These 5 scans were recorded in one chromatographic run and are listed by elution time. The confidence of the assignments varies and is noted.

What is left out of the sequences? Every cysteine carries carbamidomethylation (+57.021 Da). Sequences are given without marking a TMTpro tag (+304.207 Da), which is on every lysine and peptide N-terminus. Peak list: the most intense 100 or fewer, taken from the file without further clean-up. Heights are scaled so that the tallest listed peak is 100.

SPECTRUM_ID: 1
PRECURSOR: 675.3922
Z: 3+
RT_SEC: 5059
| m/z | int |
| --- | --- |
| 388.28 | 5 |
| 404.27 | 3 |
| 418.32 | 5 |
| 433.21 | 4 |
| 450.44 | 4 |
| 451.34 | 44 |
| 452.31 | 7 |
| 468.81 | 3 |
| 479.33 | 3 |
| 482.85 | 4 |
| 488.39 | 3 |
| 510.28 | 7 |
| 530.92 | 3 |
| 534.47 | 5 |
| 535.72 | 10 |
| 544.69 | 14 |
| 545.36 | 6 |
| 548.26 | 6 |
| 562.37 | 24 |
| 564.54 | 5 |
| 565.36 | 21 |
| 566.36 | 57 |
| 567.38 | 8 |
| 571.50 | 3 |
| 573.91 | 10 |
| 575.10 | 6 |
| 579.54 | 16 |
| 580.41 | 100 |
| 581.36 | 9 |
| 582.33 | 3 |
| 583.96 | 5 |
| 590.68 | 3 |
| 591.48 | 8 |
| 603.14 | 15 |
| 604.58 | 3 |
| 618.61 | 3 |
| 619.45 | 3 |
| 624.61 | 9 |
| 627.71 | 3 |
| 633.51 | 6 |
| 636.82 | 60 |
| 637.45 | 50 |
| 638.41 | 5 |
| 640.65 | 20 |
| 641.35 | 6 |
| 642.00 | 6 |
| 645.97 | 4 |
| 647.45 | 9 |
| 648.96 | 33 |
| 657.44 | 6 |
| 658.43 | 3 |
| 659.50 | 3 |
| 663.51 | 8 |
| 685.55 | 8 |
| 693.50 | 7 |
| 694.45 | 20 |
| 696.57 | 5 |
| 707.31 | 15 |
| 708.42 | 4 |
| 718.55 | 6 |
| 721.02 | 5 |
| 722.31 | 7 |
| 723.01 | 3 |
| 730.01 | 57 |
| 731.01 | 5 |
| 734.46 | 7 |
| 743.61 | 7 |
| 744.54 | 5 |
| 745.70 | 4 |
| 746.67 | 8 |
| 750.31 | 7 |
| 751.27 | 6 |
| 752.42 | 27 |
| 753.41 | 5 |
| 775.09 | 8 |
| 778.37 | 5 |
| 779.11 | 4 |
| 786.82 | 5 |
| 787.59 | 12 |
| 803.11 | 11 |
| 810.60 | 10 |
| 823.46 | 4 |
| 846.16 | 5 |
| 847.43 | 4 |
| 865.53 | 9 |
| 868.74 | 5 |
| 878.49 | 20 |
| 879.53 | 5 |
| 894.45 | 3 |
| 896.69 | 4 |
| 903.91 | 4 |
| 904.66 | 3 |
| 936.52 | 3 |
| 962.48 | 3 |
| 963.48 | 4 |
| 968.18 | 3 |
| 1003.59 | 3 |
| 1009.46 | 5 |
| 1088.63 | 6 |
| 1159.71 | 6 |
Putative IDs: {"LFPDTPLALDAN[Deamidated]K": "99%"}
Protein: Interleukin enhancer-binding factor 3 (ILF3, Q12906)
Position in protein: 588-600
Observed mass: 2023.155 Da
Peaks accounted for:
  418.32 b1
  451.34 y1
  452.31 y1 iso1
  468.81 y6^2+
  535.72 b7-H2O^2+
  544.69 b7^2+
  565.36 b2
  566.36 y2
  567.38 y2 iso1
  573.91 y8^2+
  580.41 b8^2+
  624.61 y9^2+
  636.82 b9^2+
  637.45 y3
  638.41 y3 iso1
  694.45 b10^2+
  730.01 b11^2+
  752.42 y4
  753.41 y4 iso1
  787.59 b12^2+
  865.53 y5
  878.49 b5
  879.53 b5 iso1
  936.52 y6
  1088.63 b7
  1159.71 b8

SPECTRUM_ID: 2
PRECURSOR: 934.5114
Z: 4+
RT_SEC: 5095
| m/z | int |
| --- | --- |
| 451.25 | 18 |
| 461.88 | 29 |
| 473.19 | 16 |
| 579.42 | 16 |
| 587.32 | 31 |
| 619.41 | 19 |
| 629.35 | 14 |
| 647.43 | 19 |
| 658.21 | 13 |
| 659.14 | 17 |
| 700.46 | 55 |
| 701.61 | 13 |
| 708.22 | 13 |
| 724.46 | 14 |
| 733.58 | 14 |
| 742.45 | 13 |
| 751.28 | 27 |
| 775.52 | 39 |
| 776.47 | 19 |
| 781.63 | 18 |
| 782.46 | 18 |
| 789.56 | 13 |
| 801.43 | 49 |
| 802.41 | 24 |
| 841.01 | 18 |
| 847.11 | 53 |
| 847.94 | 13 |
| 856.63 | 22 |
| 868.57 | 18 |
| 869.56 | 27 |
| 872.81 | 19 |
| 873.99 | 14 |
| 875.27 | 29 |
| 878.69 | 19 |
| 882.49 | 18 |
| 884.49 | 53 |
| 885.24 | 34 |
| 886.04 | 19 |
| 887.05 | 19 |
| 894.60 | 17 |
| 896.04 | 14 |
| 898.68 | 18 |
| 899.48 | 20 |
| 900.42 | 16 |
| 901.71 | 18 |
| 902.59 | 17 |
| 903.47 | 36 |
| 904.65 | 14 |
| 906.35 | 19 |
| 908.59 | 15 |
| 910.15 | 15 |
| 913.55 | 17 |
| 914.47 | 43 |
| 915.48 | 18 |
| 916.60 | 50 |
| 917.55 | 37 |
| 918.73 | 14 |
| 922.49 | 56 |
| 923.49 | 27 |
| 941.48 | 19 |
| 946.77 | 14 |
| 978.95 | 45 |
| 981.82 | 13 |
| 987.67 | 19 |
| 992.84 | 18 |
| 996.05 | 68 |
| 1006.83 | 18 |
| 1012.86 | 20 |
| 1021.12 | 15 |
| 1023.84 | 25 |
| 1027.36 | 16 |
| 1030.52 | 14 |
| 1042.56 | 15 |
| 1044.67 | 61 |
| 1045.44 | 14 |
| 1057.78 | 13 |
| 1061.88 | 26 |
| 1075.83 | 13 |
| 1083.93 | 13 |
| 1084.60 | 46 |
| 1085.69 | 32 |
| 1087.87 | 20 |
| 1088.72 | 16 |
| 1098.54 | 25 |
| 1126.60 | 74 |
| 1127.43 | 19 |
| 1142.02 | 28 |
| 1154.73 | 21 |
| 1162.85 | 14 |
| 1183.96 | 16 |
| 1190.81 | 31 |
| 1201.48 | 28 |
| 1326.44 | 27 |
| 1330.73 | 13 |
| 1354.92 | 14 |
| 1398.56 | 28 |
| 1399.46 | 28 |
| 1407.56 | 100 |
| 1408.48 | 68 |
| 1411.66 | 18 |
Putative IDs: {"TLQQFPGGSIDLQKEDN[Deamidated]GIGILTLNNPSR": "60%", "TLQQFPGGSIDLQ[Deamidated]KEDNGIGILTLNNPSR": "15%"}
The peaks do not settle the modification site.
Observed mass: 3734.016 Da
Peaks accounted for for the leading candidate:
  473.19 y4
  587.32 y5
  619.41 a3
  647.43 b3
  700.46 y6
  701.61 y6 iso1
  775.52 b4
  776.47 b4 iso1
  801.43 y7
  802.41 y7 iso1
  914.47 y8
  915.48 y8 iso1
  922.49 b5
  923.49 b5 iso1
  1023.84 y16^2+
  1061.88 b14^2+
  1084.60 y10
  1085.69 y10 iso1
  1087.87 y17^2+
  1126.60 b15^2+
  1326.44 b19^2+
  1354.92 b20^2+
  1407.56 y24^2+

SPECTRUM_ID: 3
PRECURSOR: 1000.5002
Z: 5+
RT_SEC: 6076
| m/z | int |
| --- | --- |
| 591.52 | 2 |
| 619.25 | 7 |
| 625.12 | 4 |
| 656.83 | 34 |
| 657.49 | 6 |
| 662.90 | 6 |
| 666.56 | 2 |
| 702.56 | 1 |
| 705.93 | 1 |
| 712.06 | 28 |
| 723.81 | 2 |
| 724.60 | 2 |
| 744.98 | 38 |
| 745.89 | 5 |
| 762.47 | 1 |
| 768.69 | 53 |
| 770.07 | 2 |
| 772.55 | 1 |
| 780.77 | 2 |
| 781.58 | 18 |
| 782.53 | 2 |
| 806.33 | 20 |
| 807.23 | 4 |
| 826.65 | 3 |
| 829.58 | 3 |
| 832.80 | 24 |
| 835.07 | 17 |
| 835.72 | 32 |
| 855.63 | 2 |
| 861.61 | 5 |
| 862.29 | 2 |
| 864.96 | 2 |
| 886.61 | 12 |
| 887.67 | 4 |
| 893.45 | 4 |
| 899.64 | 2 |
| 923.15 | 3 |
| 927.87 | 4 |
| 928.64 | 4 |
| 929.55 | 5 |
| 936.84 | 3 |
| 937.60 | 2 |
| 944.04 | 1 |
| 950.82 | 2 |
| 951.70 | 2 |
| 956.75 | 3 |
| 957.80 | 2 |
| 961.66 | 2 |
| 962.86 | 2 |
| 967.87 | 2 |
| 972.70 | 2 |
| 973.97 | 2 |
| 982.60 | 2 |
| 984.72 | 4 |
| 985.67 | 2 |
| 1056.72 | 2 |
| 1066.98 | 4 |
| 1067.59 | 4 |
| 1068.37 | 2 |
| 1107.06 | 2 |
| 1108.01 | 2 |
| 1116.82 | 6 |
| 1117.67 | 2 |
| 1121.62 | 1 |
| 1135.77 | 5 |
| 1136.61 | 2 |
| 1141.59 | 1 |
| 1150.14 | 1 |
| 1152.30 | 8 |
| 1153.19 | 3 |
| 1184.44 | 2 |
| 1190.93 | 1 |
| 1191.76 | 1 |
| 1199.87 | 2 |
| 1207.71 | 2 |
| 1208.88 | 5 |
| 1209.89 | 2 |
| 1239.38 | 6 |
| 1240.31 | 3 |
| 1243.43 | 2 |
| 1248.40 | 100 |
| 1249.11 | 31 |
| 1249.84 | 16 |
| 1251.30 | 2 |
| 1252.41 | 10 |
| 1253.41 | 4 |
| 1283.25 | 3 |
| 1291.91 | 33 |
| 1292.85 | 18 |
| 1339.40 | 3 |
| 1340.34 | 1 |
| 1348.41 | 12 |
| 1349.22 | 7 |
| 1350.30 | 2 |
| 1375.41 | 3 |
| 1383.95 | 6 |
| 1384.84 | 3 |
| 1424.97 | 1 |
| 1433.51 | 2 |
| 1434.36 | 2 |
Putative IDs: {"SSECMKDDPITLFVALSPQGTAQGELFLDDGHTFNYQTR at M+1": "90%", "SSECMKDDPITLFVALSPQGTAQGELFLDDGHTFN[Deamidated]YQTR": "5%"}
Either deamidation, or the instrument picked a heavier isotope.
Protein: Neutral alpha-glucosidase AB (GANAB, Q14697)
Position in protein: 819-857
Observed mass: 4997.465 Da (M+1 peak)
Peaks accounted for for the leading candidate:
  781.58 b8^2+
  832.80 y22^3+
  886.61 b10^2+
  929.55 y7
  1135.77 y20^2+
  1152.30 b15^2+
  1248.40 y22^2+
  1252.41 b17^2+
  1291.91 y23^2+
  1348.41 y24^2+

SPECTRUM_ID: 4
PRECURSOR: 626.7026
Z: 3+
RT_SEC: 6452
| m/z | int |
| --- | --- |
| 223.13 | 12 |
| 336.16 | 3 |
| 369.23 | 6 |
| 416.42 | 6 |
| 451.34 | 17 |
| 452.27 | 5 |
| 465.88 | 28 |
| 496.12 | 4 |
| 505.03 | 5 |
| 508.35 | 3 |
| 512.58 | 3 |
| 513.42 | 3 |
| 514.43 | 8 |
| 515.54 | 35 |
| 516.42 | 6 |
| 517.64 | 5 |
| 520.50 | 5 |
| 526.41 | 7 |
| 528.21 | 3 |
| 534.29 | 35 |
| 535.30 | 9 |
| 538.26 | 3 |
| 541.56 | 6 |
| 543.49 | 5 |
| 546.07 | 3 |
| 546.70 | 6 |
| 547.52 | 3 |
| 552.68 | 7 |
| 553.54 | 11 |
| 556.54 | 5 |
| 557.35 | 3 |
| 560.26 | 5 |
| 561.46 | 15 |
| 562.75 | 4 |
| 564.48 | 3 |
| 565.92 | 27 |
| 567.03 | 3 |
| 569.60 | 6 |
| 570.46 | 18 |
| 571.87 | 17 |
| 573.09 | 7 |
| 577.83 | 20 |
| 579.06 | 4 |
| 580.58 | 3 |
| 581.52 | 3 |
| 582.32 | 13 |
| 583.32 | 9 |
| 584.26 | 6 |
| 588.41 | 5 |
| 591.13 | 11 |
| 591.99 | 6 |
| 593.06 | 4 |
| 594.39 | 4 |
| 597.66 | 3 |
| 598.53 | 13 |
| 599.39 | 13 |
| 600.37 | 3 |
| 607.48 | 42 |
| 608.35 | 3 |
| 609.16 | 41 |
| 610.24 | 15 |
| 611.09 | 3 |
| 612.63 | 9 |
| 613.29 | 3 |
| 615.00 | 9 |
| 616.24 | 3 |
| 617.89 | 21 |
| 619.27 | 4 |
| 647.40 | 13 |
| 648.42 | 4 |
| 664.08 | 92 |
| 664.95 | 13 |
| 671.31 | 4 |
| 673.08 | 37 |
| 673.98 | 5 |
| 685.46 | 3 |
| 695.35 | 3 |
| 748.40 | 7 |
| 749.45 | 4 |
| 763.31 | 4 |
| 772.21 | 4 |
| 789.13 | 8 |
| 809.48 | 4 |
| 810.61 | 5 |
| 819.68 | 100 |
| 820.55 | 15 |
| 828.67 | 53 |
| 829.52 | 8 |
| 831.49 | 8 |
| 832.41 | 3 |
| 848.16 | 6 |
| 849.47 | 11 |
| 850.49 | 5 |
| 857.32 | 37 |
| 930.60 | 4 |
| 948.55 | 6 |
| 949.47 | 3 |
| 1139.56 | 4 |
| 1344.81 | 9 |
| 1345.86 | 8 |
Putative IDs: {"LQVGEVVTTIPTIGF": "90%"}
Protein: ADP-ribosylation factor-like protein 1 (ARL1, P40616)
Position in protein: 37-51
Observed mass: 1877.086 Da
Peaks accounted for:
  223.13 y2
  336.16 y3
  465.88 b6^2+ or y9-H2O^2+
  515.54 b7^2+
  534.29 y5
  535.30 y5 iso1
  565.92 b8^2+
  607.48 b9-H2O^2+
  647.40 y6
  648.42 y6 iso1
  664.08 b10-H2O^2+
  673.08 b10^2+
  685.46 b4-NH3
  748.40 y7
  749.45 y7 iso1
  819.68 b13-H2O^2+
  828.67 b13^2+
  849.47 y8
  850.49 y8 iso1
  857.32 b14^2+
  930.60 b6
  948.55 y9
  949.47 y9 iso1
  1344.81 b10
  1345.86 b10 iso1

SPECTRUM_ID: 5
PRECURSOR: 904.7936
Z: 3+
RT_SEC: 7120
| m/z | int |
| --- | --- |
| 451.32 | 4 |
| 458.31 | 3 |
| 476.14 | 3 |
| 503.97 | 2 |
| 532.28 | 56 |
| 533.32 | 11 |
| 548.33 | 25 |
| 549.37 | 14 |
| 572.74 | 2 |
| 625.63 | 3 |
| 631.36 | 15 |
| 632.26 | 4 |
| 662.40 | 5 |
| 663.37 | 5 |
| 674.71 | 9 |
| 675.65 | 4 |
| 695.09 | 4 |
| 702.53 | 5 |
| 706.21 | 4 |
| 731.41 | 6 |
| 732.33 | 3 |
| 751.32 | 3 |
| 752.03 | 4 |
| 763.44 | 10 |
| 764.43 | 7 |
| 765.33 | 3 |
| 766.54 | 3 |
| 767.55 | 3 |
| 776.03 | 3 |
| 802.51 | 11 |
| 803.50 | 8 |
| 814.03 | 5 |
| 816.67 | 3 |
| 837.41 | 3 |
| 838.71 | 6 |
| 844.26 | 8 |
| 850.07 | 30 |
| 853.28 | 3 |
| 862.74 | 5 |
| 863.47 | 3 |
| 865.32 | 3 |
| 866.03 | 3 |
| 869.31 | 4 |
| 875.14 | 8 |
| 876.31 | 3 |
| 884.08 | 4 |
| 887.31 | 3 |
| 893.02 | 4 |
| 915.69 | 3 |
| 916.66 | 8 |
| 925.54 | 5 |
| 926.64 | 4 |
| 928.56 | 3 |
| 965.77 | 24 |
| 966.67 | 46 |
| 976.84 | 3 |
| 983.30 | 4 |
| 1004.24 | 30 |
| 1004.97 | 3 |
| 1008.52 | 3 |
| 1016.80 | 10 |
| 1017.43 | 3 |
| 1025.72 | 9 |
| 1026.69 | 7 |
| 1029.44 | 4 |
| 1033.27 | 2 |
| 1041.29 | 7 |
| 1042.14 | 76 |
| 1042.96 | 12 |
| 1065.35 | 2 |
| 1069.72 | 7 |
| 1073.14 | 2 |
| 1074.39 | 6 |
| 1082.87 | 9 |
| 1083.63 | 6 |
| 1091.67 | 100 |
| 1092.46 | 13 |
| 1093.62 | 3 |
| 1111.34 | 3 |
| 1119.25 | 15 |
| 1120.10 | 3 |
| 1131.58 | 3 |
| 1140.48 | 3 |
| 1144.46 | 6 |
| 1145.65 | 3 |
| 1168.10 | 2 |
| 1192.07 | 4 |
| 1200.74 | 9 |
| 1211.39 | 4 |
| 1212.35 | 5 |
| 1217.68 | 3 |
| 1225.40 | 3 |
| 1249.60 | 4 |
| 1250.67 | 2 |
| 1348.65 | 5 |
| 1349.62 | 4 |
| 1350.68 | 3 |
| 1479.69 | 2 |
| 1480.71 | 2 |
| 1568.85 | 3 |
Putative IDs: {"VDIVAINDPFIDLNYMVYM[Oxidation]F": "90%"}
Protein: Glyceraldehyde-3-phosphate dehydrogenase (GAPDH, P04406)
Position in protein: 28-47
Observed mass: 2711.359 Da
Peaks accounted for:
  476.14 y3
  706.21 y5
  731.41 b4
  732.33 b4 iso1
  802.51 b5
  869.31 y6
  915.69 b6
  983.30 y7
  1004.24 b15^2+
  1119.25 b17^2+
  1200.74 b18^2+
  1211.39 y9
  1568.85 y12

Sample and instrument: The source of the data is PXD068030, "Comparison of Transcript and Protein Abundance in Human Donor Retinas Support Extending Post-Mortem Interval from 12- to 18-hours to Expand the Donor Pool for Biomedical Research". Material from Homo sapiens was analysed. Experimental condition: material: retina (macular punch inferior to fovea); mixed in multiplex: post-mortem interval 12 h and 18 h, 7 donors; fraction: high pH fraction 30% acetonitrile. The protease here was trypsin. Acquisition: CID on Orbitrap Eclipse. Fragment m/z values are accurate only to about 0.5.